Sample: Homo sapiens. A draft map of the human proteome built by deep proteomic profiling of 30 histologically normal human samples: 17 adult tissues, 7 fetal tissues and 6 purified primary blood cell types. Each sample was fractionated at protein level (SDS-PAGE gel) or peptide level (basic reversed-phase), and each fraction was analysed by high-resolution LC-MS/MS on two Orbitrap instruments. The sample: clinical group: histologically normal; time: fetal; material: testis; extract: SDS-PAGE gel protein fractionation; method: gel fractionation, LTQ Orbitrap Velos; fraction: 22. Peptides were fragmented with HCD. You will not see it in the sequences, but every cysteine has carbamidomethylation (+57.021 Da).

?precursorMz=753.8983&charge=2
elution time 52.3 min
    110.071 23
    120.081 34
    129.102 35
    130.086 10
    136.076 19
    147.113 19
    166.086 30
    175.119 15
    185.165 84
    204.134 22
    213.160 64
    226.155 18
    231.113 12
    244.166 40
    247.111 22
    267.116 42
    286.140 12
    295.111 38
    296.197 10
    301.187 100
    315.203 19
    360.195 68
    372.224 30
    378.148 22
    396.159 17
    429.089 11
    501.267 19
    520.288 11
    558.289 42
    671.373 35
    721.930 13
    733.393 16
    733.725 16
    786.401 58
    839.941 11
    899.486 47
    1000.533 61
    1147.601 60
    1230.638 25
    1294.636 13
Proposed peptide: IVM[Oxidation]FTIDIGEAPKG
Posterior probability: 0.99
Elemental formula: C68H111N15O21S; Protein: Transmembrane emp24 domain-containing protein 2 (TMED2, Q15363); Protein positions: 105-118
Labelled peaks: y2 204.134; y3 301.187; y4 372.224; y5 501.267; y6 558.289; y7 671.373; y8 786.401; y9 899.486; y10 1000.533; y11 1147.601; y12 1294.636; b2 213.160; b3 360.195; y12-CH4SO 1230.638; b3-CH4SO 296.197; a2 185.165; PK internal 226.155; VM[Oxidation] internal 247.111; M[Oxidation]F-CO internal 267.116; DIG internal 286.140; M[Oxidation]F internal 295.111; M[Oxidation]FT-H2O internal 378.148; M[Oxidation]FT internal 396.159; immonium F 120.081